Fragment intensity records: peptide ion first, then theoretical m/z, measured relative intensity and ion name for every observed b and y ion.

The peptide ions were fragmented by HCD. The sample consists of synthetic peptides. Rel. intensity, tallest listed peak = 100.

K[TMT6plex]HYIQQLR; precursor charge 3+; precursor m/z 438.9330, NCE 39
175.119 = 18 (y1)
248.166 = 100 (b2(2+))
288.203 = 4 (y2)
329.697 = 43 (b3(2+))
386.239 = 2 (b4(2+))
416.262 = 7 (y3)
450.269 = 2 (b5(2+))
479.267 = 3 (y7(2+))
495.324 = 33 (b2)
544.320 = 32 (y4)
657.404 = 35 (y5)
820.468 = 24 (y6)

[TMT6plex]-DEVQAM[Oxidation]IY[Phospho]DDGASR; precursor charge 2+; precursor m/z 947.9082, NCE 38
175.119 = 26 (y1)
262.151 = 7 (y2)
333.188 = 4 (y3)
345.197 = 32 (b1)
390.210 = 100 (y4)
474.240 = 45 (b2)
505.237 = 42 (y5)
573.308 = 32 (b3)
620.263 = 4 (y6)
701.367 = 34 (b4)
772.404 = 26 (b5)
863.293 = 4 (y7)
919.439 = 6 (b6)
976.377 = 4 (y8)
1032.523 = 2 (b7)

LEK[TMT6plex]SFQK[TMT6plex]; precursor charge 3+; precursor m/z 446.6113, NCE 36
243.134 = 19 (b2)
300.700 = 10 (b3(2+))
326.205 = 2 (y3(2+))
376.276 = 93 (y1)
504.334 = 100 (y2)
548.350 = 48 (y5(2+))
600.392 = 14 (b3)
612.871 = 22 (y6(2+))
651.403 = 21 (y3)
687.424 = 13 (b4)
738.435 = 17 (y4)
834.492 = 2 (b5)

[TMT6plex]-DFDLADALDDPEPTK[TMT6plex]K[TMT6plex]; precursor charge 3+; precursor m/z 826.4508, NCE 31
345.197 = 3 (b1)
376.276 = 3 (y1)
466.321 = 23 (y4(2+))
492.266 = 1 (b2)
579.368 = 100 (y6(2+))
607.292 = 9 (b3)
636.882 = 12 (y7(2+))
694.395 = 2 (y8(2+))
720.377 = 4 (b4)
750.937 = 1 (y9(2+))
786.456 = 6 (y10(2+))
791.414 = 4 (b5)
843.969 = 1 (y11(2+))
879.488 = 1 (y12(2+))
906.441 = 11 (b6)
931.634 = 6 (y4)
936.030 = 4 (y13(2+))
977.478 = 5 (b7)
1067.078 = 1 (y15(2+))
1090.562 = 2 (b8)
1157.729 = 4 (y6)
1205.589 = 8 (b9)
1320.616 = 32 (b10)
1546.711 = 2 (b12)

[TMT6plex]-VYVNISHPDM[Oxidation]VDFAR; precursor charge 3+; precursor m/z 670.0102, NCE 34
175.119 = 25 (y1)
246.156 = 5 (y2)
329.239 = 22 (b1)
393.224 = 62 (y3)
483.721 = 39 (y8(2+))
492.302 = 33 (b2)
521.798 = 25 (b7(2+))
552.251 = 11 (y9(2+))
591.370 = 38 (b3)
595.767 = 3 (y10(2+))
607.320 = 12 (y5)
627.838 = 14 (b9(2+))
701.355 = 5 (b10(2+))
705.413 = 100 (b4)
754.355 = 11 (y6)
808.403 = 14 (b12(2+))
818.497 = 47 (b5)
869.382 = 9 (y7)
881.937 = 3 (b13(2+))
905.529 = 88 (b6)
966.435 = 52 (y8)
1042.588 = 9 (b7)
1103.494 = 3 (y9)
1190.526 = 2 (y10)

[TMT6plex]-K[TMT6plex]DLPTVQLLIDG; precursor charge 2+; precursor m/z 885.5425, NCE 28
304.150 = 2 (y3)
417.234 = 1 (y4)
556.858 = 6 (b6(2+))
620.887 = 35 (b7(2+))
658.377 = 1 (y6)
677.429 = 87 (b8(2+))
702.455 = 6 (b2)
733.971 = 100 (b9(2+))
790.513 = 29 (b10(2+))
815.539 = 3 (b3)
848.026 = 26 (b11(2+))
1068.630 = 1 (y10)
1112.708 = 3 (b6)
1240.767 = 2 (b7)
1353.851 = 2 (b8)

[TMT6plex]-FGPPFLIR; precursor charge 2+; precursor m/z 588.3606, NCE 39
175.119 = 100 (y1)
288.203 = 7 (y2)
377.239 = 29 (b1)
401.287 = 8 (y3)
434.260 = 55 (b2)
531.313 = 13 (b3)
548.355 = 4 (y4)
645.408 = 6 (y5)
742.461 = 23 (y6)
775.434 = 73 (b5)
799.482 = 43 (y7)
888.518 = 55 (b6)
1001.602 = 19 (b7)

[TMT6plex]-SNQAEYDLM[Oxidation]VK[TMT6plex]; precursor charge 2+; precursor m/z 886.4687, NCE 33
317.202 = 25 (b1)
376.276 = 64 (y1)
431.245 = 22 (b2)
475.344 = 34 (y2)
559.304 = 45 (b3)
622.380 = 3 (y3)
630.341 = 25 (b4)
735.464 = 20 (y4)
759.383 = 55 (b5)
850.491 = 4 (y5)
922.447 = 22 (b6)
1013.554 = 4 (y6)
1037.474 = 100 (b7)
1142.596 = 4 (y7)
1150.558 = 40 (b8)
1213.634 = 7 (y8)
1297.593 = 8 (b9)
1396.662 = 3 (b10)

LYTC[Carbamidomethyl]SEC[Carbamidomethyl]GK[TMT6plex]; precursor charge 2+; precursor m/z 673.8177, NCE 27
277.155 = 35 (b2)
376.276 = 14 (y1)
378.202 = 13 (b3)
433.297 = 43 (y2)
485.220 = 27 (y6(2+))
535.744 = 100 (y7(2+))
538.233 = 5 (b4)
593.328 = 71 (y3)
617.276 = 15 (y8(2+))
722.370 = 34 (y4)
809.402 = 63 (y5)
969.433 = 29 (y6)
1070.481 = 29 (y7)

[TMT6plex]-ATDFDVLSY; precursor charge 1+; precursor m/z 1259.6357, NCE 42
182.081 = 1 (y1)
301.207 = 30 (b1)
402.255 = 12 (b2)
517.282 = 80 (b3)
664.350 = 10 (b4)
779.377 = 100 (b5)
878.446 = 4 (b6)

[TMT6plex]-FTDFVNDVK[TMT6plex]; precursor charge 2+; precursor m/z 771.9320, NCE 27
376.276 = 32 (y1)
377.239 = 25 (b1)
475.344 = 100 (y2)
478.286 = 10 (b2)
590.371 = 6 (y3)
593.313 = 64 (b3)
704.414 = 14 (y4)
740.382 = 9 (b4)
803.482 = 7 (y5)
839.450 = 9 (b5)
950.551 = 23 (y6)
953.493 = 2 (b6)
1065.578 = 4 (y7)
1068.520 = 28 (b7)
1166.625 = 8 (y8)

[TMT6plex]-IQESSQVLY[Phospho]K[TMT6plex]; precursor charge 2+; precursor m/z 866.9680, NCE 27
343.254 = 84 (b1)
376.276 = 100 (y1)
471.313 = 39 (b2)
600.355 = 56 (b3)
619.305 = 41 (y2)
687.387 = 26 (b4)
732.389 = 46 (y3)
831.458 = 40 (y4)
902.478 = 43 (b6)
1001.547 = 32 (b7)
1046.548 = 18 (y6)
1114.631 = 26 (b8)
1133.581 = 23 (y7)
1357.660 = 16 (b9)